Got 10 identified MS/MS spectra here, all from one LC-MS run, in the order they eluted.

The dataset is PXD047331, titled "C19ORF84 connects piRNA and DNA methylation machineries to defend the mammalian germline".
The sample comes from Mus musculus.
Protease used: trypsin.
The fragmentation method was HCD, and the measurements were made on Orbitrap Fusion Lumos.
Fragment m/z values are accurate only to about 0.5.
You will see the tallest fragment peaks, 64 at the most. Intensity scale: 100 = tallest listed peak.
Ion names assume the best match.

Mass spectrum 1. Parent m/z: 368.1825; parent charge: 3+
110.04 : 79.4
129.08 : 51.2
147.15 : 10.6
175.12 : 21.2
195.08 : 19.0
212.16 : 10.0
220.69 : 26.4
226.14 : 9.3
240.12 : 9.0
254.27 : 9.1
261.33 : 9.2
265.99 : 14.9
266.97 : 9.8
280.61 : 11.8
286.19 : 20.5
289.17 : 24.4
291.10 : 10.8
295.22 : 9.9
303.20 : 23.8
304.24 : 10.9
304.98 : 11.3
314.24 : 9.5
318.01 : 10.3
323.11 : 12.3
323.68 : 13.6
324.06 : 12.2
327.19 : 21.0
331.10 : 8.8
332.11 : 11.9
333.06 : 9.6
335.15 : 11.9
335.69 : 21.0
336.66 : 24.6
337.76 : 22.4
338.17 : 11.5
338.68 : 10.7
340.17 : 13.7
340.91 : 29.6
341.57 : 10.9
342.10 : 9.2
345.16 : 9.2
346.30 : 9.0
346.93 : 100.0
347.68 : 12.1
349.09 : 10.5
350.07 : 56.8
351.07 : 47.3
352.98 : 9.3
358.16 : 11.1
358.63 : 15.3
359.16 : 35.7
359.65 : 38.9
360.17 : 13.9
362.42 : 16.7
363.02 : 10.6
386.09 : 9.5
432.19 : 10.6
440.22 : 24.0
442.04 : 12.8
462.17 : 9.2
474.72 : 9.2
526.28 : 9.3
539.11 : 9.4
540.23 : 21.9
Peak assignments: 175.12 y1 +R | 303.20 y2 +Q | 440.22 y3 +H | 289.17 y4++ +H | 265.99 b2 +HQ | 526.28 b4 +M(ox)I | 332.11 b5++ +H | 110.04 Imm-H
Top candidate: HQM(ox)IHHQR (0.95)

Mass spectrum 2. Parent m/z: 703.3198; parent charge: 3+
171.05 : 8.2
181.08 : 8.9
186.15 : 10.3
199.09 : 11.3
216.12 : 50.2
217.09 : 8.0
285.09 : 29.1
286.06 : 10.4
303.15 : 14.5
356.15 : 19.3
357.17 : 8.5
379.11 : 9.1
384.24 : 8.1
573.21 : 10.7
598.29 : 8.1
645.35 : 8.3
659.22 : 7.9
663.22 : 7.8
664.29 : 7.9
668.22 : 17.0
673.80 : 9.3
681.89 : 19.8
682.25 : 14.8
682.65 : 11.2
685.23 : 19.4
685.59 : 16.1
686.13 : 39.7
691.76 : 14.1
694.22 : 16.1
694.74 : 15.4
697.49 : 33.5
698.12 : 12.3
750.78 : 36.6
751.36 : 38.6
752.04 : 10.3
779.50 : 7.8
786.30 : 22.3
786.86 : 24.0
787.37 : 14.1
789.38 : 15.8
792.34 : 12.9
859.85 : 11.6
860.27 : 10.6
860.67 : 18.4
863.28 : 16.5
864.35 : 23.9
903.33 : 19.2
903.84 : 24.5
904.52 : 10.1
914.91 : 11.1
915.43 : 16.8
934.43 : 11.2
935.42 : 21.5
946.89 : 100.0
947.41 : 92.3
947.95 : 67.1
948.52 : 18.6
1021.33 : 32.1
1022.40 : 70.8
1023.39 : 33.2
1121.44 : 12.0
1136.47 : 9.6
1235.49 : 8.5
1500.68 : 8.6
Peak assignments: 789.38 y7 | 573.21 y10++ +EQV | 1500.68 y13 +PEE | 751.36 y13++ | 786.86 y14++ +A | 859.85 y15++ +M(ox) | 903.84 y16++ +S | 946.89 y17++ +S | 216.12 b2 +SQ | 303.15 b3 +S | 199.09 b2-NH3 | 285.09 b3-H2O | 697.49 precursor-H2O+++
Top candidate: SQSSM(ox)APEEEQVANKAEEK (0.90)

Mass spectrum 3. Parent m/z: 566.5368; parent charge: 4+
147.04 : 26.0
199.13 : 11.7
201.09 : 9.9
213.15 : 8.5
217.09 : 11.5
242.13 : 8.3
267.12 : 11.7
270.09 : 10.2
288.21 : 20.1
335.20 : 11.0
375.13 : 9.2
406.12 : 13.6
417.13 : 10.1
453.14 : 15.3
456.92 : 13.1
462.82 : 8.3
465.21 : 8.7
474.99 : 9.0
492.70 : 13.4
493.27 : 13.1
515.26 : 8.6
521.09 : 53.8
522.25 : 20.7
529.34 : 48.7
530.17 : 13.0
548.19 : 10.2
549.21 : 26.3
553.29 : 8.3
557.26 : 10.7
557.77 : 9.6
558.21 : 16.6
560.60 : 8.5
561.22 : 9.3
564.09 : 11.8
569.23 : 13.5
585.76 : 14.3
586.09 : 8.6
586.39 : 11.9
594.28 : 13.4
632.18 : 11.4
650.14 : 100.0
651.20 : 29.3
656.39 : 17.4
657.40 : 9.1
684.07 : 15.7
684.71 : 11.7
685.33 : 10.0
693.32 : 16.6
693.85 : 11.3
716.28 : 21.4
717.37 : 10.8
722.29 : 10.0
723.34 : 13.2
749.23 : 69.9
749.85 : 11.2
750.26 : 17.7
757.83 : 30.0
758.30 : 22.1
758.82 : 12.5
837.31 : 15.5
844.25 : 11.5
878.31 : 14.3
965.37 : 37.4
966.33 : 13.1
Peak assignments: 335.20 y2 +C(cam)R | 406.12 y3 +A | 521.09 y4 +D | 650.14 y5 +E | 749.23 y6 +V | 375.13 y6++ | 878.31 y7 +E | 965.37 y8 +S | 465.21 b8++ | 529.34 b9++ +Q | 585.76 b10++ +L | 693.32 b12++ +QS | 757.83 b13++ +E | 632.18 y5-H2O | 522.25 y4 13C | 651.20 y5 13C | 966.33 y8 13C
Top candidate: KKLETDLTQLQSEVEDAC(cam)R (0.99)

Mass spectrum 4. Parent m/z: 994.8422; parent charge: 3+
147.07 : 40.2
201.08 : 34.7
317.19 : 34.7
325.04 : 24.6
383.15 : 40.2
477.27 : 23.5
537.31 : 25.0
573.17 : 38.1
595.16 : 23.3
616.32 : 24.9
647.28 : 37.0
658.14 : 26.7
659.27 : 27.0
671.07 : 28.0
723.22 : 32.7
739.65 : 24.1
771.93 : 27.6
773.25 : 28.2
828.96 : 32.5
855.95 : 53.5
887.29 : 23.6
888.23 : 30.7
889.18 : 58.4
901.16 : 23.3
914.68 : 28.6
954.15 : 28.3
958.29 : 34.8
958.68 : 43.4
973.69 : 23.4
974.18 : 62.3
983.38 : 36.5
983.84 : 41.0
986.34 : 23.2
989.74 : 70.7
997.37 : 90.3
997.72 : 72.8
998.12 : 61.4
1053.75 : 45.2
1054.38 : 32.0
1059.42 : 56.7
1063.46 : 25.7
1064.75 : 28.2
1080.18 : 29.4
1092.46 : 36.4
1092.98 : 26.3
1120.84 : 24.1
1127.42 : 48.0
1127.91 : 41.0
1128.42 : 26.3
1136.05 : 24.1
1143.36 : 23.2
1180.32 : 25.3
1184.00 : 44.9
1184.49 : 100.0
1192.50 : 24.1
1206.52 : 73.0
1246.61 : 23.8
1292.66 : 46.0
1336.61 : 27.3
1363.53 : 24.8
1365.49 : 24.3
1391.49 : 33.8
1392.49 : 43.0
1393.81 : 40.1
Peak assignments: 658.14 y6 | 887.29 y8 +ND | 958.68 y9 +A | 1059.42 y10 +T | 201.08 b2 +SL | 573.17 b11++ | 1292.66 b12 +M(ox) | 889.18 b16++ | 773.25 y7 or b8-NH3 | 1206.52 y11 or b22++ | 1391.49 y25++ or b13
Top candidate: SLVANAHPQQVM(ox)VQQEFTANDSILAVR (0.90)

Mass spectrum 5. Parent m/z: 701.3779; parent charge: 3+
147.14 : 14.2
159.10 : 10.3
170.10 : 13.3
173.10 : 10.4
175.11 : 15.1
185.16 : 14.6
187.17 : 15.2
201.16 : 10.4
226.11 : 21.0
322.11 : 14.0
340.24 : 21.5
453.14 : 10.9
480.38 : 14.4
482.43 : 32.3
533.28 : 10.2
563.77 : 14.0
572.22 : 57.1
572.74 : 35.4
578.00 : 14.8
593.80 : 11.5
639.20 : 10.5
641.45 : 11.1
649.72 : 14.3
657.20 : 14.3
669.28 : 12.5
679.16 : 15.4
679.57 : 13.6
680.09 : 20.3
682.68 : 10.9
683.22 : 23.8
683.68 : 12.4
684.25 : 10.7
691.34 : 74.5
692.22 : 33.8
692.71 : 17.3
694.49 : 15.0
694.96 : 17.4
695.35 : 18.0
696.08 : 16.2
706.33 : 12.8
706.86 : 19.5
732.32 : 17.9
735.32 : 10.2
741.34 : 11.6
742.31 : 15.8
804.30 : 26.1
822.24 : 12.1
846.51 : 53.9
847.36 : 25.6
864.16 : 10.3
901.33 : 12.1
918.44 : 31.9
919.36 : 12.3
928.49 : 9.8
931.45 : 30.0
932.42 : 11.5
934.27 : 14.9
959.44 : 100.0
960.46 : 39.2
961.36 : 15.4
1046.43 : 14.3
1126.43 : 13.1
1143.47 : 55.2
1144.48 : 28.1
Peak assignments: 175.11 y1 +R | 578.00 y4 +ENC(cam) | 691.34 y5 +L | 804.30 y6 +I | 918.44 y7 +N | 1046.43 y8 +Q | 1143.47 y9 +P | 572.22 y9++ | 185.16 b3++ +RLV | 482.43 b4 +L | 732.32 b6 +SY | 846.51 b7 +N | 959.44 b8 +L | 480.38 b8++ | 649.72 b11++ +PQN | 706.86 b12++ +I | 901.33 y7-NH3 | 695.35 precursor-H2O+++ | 692.22 y5 13C | 847.36 b7 13C | 919.36 y7 13C | 960.46 b8 13C | 1144.48 y9 13C
Top candidate: RLVLSYNLPQNILENC(cam)R (0.99)

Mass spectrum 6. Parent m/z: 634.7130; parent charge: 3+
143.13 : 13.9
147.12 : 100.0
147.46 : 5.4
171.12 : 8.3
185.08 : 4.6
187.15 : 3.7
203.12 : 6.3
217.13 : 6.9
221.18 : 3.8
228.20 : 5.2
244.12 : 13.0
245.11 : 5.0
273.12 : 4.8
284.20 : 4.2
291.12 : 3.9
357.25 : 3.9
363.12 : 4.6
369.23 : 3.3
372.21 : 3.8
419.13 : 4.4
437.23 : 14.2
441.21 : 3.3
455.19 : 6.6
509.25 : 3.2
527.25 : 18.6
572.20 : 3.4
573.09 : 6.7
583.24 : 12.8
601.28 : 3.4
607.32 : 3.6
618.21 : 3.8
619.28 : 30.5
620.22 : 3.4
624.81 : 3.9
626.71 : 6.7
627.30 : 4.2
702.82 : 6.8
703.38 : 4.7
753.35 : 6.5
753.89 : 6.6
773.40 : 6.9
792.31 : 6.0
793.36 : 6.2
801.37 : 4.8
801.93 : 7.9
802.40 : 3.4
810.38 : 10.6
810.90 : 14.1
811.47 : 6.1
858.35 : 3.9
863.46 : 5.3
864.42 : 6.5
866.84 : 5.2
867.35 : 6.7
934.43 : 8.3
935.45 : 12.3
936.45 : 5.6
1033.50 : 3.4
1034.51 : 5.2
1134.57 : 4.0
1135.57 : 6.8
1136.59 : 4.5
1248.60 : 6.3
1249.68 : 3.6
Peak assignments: 147.12 y1 +K | 244.12 y2 +P | 357.25 y3 +L | 607.32 y5 +HL | 792.31 y7 +GQ | 863.46 y8 +A | 934.43 y9 +A | 1033.50 y10 +V | 1134.57 y11 +T | 810.38 y16++ | 171.12 b2 +GL | 284.20 b3 +I | 773.40 b16++ | 143.13 a2
Top candidate: GLINTGVLTVAAGQHLLPK (0.99)

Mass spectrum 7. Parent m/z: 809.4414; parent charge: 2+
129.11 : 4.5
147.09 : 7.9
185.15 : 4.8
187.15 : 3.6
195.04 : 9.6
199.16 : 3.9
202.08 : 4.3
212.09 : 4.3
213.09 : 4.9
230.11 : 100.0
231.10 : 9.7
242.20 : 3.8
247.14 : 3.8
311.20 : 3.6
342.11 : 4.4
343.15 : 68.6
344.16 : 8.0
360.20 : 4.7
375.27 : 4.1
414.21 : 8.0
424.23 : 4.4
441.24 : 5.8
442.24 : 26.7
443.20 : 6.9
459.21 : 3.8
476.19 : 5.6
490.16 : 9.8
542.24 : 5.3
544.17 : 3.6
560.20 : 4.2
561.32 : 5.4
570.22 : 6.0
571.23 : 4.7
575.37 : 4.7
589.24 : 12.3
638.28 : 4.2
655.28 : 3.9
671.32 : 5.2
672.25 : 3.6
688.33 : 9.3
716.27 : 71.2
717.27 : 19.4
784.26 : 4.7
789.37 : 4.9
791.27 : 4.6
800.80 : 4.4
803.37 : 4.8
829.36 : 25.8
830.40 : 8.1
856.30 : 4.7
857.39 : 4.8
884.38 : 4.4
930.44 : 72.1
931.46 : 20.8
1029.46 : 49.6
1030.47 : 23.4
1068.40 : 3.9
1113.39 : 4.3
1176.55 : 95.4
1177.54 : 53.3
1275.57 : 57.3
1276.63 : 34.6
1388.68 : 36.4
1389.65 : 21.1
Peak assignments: 147.09 y1 +K | 375.27 y3 +VE | 490.16 y4 +D | 716.27 y6 +PE | 829.36 y7 +L | 930.44 y8 +T | 1029.46 y9 +V | 1176.55 y10 +F | 1275.57 y11 +V | 638.28 y11++ | 1388.68 y12 +I | 230.11 b2 +TQ | 343.15 b3 +I | 442.24 b4 +V | 589.24 b5 +F | 688.33 b6 +V | 789.37 b7 +T | 129.11 y1-H2O | 212.09 b2-H2O | 213.09 b2-NH3 | 424.23 b4-H2O | 671.32 b6-NH3 | 884.38 b8-H2O | 202.08 a2 | 414.21 a4 | 561.32 a5 | 443.20 b4 13C | 717.27 y6 13C | 830.40 y7 13C | 931.46 y8 13C | 1030.47 y9 13C | 1177.54 y10 13C | 1276.63 y11 13C | 1389.65 y12 13C
Top candidate: TQIVFVTLPEDVEK (0.99)

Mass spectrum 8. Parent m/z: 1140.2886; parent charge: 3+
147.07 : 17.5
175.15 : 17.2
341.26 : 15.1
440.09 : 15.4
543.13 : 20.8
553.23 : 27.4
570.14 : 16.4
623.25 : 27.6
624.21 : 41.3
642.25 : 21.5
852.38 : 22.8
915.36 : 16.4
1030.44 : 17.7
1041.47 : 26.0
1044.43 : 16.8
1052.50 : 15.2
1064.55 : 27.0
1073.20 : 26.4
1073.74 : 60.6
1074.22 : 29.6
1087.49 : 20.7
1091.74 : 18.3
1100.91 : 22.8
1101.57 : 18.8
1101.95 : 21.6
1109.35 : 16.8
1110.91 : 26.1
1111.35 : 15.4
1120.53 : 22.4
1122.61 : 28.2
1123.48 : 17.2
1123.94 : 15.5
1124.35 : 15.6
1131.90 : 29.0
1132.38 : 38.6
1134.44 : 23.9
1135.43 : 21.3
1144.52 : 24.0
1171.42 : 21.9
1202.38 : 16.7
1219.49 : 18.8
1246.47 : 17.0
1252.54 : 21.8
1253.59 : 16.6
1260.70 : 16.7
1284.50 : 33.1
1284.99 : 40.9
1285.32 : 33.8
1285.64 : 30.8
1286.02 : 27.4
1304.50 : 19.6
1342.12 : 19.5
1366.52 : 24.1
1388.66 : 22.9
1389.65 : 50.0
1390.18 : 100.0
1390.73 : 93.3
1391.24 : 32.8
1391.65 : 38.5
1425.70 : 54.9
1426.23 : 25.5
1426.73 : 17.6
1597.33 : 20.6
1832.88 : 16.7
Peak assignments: 147.07 y1 +K | 1041.47 y10 | 1388.66 y13 +PHL | 1052.50 y21++ | 1100.91 y22++ +P | 1144.52 y23++ +S | 1284.99 y26++ +PAL | 1390.18 y28++ +PL | 1425.70 y29++ +A | 1073.74 y33+++ | 570.14 b6 | 1219.49 b13 | 1064.55 b23++ | 1091.74 y22-H2O++ | 440.09 b5-NH3 | 553.23 b6-NH3 | 623.25 b7-H2O | 624.21 b7-NH3 | 1134.44 precursor-H2O+++
Top candidate: NSPTGLAPLPALSPSALSPASTPHLPNLAAPSFPK (0.90)

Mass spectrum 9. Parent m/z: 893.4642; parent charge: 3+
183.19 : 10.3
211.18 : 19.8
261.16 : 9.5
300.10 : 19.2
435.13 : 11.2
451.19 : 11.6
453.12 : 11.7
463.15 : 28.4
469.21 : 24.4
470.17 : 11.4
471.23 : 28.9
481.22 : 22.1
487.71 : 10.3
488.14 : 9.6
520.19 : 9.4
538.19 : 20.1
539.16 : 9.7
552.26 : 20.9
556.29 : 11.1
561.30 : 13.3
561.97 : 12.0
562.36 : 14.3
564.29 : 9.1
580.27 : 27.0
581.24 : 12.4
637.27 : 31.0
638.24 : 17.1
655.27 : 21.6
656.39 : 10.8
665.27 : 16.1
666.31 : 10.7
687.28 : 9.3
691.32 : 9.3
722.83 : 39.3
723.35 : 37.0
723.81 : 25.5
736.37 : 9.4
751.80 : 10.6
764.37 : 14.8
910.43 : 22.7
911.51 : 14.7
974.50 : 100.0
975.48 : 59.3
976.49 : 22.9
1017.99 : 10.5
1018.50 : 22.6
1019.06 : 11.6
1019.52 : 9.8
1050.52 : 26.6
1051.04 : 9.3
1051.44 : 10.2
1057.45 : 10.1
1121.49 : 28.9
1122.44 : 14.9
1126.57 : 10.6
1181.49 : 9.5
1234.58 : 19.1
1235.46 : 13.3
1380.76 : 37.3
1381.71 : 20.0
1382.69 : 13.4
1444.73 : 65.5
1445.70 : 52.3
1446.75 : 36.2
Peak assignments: 451.19 y3 +M(ox)ER | 564.29 y4 +L | 665.27 y5 +T | 764.37 y6 +V | 974.50 y8 +PL | 487.71 y8++ | 1121.49 y9 +M(ox) | 561.30 y9++ | 1050.52 y19++ | 1181.49 y21++ +YV | 481.22 b4 | 580.27 b5 +V | 300.10 b3-H2O | 463.15 b4-H2O | 552.26 a5 | 722.83 b14++ or y12++ | 1234.58 b12 or y10 | 1444.73 y12 or b14 | 581.24 b5 13C | 975.48 y8 13C | 1122.44 y9 13C
Top candidate: ESTYVPASNVSVPLLM(ox)PLVTLM(ox)ER (0.90)

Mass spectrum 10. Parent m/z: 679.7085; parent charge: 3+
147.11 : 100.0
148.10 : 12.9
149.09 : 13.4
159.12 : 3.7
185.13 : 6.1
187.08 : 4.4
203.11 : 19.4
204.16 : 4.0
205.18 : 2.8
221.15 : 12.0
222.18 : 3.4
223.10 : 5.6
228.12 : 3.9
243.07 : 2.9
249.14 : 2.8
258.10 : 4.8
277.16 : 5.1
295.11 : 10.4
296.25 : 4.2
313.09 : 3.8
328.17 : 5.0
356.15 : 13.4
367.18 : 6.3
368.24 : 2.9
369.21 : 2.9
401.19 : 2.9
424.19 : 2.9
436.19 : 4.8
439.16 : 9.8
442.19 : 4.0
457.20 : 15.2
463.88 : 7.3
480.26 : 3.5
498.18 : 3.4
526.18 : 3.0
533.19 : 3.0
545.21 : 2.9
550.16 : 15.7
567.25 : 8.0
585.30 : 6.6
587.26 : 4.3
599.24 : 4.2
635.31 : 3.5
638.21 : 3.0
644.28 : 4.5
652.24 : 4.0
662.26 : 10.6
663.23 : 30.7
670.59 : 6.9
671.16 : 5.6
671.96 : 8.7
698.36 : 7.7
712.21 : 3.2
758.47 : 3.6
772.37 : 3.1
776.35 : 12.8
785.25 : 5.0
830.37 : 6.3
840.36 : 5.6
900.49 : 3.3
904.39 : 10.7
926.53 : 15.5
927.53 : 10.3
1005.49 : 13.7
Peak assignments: 147.11 y1 +K | 758.47 y7 | 926.53 y9 +PA | 463.88 y9++ | 295.11 b2 +M(ox)F | 785.25 b6 | 258.10 y2-NH3 | 356.15 y3-H2O | 457.20 y4-H2O | 277.16 b2-H2O | 927.53 y9 13C
Top candidate: M(ox)FTEFILNVPAGLLTVQK (0.90)